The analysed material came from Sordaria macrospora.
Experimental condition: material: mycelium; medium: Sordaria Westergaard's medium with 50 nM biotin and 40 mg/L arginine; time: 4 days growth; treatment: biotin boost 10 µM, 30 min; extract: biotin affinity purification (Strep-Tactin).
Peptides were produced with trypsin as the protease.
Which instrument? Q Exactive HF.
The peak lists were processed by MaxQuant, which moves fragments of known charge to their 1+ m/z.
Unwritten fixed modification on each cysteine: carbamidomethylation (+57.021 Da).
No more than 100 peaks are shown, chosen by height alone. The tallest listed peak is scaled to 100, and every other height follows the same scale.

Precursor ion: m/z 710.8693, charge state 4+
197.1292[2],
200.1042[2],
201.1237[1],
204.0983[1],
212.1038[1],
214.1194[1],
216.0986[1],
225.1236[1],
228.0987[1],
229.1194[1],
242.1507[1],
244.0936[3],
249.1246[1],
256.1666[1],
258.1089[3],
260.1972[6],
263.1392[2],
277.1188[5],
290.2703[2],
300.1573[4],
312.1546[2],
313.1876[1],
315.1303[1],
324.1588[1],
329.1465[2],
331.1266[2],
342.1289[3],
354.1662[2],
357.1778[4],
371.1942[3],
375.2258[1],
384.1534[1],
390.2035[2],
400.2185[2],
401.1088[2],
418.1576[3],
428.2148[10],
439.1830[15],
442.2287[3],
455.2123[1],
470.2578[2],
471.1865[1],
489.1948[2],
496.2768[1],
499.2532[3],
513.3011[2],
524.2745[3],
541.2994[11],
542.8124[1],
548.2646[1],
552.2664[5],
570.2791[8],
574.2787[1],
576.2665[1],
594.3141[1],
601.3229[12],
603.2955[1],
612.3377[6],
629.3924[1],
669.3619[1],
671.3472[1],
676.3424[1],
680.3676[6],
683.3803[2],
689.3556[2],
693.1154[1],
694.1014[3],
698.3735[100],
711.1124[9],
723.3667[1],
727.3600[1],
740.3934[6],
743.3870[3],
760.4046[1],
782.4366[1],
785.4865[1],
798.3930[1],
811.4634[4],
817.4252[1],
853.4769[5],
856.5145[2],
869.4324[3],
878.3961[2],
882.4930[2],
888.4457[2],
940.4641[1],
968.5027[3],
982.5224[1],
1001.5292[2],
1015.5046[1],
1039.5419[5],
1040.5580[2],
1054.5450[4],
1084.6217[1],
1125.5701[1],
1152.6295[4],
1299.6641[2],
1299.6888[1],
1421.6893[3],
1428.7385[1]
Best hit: AVADAIAQIDALFEISSAGDAIPPEDLK
P(correct): 0.99
Next best: -
Chemical formula: C126H202N30O44; Monoisotopic mass: 2839.4491 Da; Error: -0.4 ppm; Protein: Kinesin-like protein (SMACR_04781, A0A8S9A8R2); Protein positions: 577-604; Species: Sordaria macrospora
Ion assignments:
200.10  internal AQ
201.12  internal IS
216.10  internal SAG
229.12  internal ID
242.15  b3
244.09  internal AGD
249.12  internal FE-CO
256.17  internal AIA
258.11  internal ADA
260.20  y2
277.12  internal FE
300.16  internal DAI
313.19  internal IAQ
315.13  internal AGDA
324.16  internal PPE
331.13  internal SAGD
342.13  internal PED
357.18  b4
371.19  internal ADAI
375.23  y3
390.20  internal LFE
400.22  a5
428.21  b5
439.18  internal PPED
455.21  internal PEDL
513.30  a6
541.30  b6
552.27  internal PPEDL
601.32  y5
612.34  b7
680.37  y6-H2O
693.12  y27++++
698.37  y6
723.37  b8-NH3
740.39  b8
811.46  y7
853.48  b9
882.49  y8
968.50  b10
1039.54  b11
1054.55  y10
1125.57  y11
1152.63  b12
1299.69  b13
1428.74  b14